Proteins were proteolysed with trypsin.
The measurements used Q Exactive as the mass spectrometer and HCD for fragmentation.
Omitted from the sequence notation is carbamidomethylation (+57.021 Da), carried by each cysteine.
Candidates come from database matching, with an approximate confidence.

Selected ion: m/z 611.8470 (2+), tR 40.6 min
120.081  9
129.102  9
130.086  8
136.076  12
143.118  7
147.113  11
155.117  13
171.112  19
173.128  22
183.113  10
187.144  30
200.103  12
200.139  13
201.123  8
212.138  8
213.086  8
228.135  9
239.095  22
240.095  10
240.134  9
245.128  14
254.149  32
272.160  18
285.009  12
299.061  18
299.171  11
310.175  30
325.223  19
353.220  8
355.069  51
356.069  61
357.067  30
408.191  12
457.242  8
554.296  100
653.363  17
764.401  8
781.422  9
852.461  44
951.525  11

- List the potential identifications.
  LGTVAQVPFYK [99%]

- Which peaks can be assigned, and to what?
  - 120.081: imm(F)
- 129.102: y1-H2O
- 130.086: y1-NH3
- 136.076: imm(Y)
- 143.118: a2
- 147.113: y1
- 171.112: b2
- 173.128: internal-TV-CO
- 183.113: internal-TV-H2O
- 200.103: internal-AQ
- 200.139: internal-QV-CO
- 201.123: internal-TV
- 228.135: internal-QV
- 245.128: internal-PF
- 254.149: b3-H2O
- 272.160: b3
- 299.171: internal-VAQ
- 310.175: y2
- 353.220: b4-H2O
- 408.191: internal-PFY
- 457.242: y3
- 554.296: y4
- 653.363: y5
- 764.401: y6-NH3
- 781.422: y6
- 852.461: y7
- 951.525: y8

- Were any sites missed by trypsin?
  No missed cleavages.

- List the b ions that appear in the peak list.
  b2 and b3.

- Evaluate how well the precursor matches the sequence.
  The calculated m/z equals 611.8452; accordingly, the error equals +3.0 ppm.